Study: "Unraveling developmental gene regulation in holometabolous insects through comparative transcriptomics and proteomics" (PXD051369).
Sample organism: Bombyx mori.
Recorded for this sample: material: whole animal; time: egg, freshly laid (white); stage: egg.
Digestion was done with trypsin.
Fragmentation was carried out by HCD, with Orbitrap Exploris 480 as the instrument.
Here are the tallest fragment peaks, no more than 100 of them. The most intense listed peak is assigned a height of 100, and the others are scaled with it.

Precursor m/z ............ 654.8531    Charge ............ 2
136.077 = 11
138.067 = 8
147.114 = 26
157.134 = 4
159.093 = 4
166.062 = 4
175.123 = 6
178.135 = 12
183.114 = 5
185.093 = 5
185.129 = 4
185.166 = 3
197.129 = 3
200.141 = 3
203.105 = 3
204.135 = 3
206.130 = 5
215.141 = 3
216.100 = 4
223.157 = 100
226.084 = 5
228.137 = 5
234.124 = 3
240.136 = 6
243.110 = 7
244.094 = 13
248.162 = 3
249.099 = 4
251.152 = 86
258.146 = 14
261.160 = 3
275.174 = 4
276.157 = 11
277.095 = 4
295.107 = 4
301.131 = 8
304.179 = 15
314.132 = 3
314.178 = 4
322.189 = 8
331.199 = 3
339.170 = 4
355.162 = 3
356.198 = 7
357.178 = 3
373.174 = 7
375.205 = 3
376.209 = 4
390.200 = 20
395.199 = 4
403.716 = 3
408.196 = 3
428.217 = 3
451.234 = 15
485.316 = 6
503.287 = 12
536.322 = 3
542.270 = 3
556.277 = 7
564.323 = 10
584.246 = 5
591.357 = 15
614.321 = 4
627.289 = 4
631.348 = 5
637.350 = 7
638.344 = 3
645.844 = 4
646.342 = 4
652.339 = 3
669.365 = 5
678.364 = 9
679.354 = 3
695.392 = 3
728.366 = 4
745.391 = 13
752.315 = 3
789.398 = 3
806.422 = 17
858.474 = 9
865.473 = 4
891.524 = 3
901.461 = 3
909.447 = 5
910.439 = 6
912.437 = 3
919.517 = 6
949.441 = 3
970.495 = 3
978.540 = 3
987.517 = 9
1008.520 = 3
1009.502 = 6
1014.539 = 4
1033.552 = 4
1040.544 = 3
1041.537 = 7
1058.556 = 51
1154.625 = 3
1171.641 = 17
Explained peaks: 147.114 = y1 +K, 276.157 = y2 +E, 390.200 = y3 +N, 503.287 = y4 +L, 631.348 = y5 +Q, 745.391 = y6 +N, 858.474 = y7 +I, 987.517 = y8 +E, 1058.556 = y9 +A, 1171.641 = y10 +L, 251.152 = b2 +HL, 322.189 = b3 +A, 451.234 = b4 +E, 564.323 = b5 +I, 678.364 = b6 +N, 806.422 = b7 +Q, 403.716 = b7^2, 1033.552 = b9 +LN, 258.146 = y2-18, 373.174 = y3-17, 614.321 = y5-17, 728.366 = y6-17, 970.495 = y8-17, 1040.544 = y9-18, 1041.537 = y9-17, 1154.625 = y10-17, 304.179 = b3-18, 789.398 = b7-17, 395.199 = b7-17^2, 223.157 = a2, 536.322 = a5, 645.844 = p-18^2, 646.342 = p-17^2, 157.134 = int. LA-28, 185.129 = int. LA, 200.141 = int. IN-28, 216.100 = int. NE-28, 226.084 = int. NE-18, 228.137 = int. IN, 243.110 = int. NQ, 244.094 = int. NE, 339.170 = int. EIN-18, 356.198 = int. INQ, 357.178 = int. EIN, 428.217 = int. AEIN
Proposed peptide: HLAEINQLNEK [confident]
Modified residues: none | Formula: C56H93N17O19 | Precursor mass error: +6.3 ppm | Share of listed intensity explained: 69% | Bond coverage: 10 of 10 | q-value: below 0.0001 | Protein match: BCP inhibitor (bcpi, Q9XZP6) | Observed mass: 1307.692 Da | Order not shown by the fragments: none